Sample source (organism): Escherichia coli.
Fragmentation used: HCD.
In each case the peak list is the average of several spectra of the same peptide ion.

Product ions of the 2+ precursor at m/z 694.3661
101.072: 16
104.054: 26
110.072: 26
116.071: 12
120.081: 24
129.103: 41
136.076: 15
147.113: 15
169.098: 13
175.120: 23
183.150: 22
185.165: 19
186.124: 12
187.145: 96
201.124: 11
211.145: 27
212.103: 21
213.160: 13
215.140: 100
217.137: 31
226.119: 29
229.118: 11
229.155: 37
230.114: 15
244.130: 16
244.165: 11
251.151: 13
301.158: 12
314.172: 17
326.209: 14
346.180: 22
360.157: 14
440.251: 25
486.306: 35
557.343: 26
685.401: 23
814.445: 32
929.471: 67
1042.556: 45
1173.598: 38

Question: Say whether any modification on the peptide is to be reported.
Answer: The answer is no.

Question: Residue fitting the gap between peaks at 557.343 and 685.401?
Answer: The gap is 128.058, which matches glutamine (Q), residue mass 128.059.

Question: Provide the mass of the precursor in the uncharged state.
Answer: 1386.718 Da, the result of (m/z minus 1.00728) times 2.

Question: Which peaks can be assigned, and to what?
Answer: y1 (175.120), y4 (486.306), y5 (557.343), y6 (685.401), y7 (814.445), y8 (929.471), y9 (1042.556), y10 (1173.598), b2 (215.140), b3 (346.180), a2 (187.145), internal AP (169.098), internal LD-CO (201.124), internal LD (229.118), internal MLD (360.157), immonium Q (101.072), immonium M (104.054)

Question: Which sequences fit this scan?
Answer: TLMLDEQAPTLR, probability 99%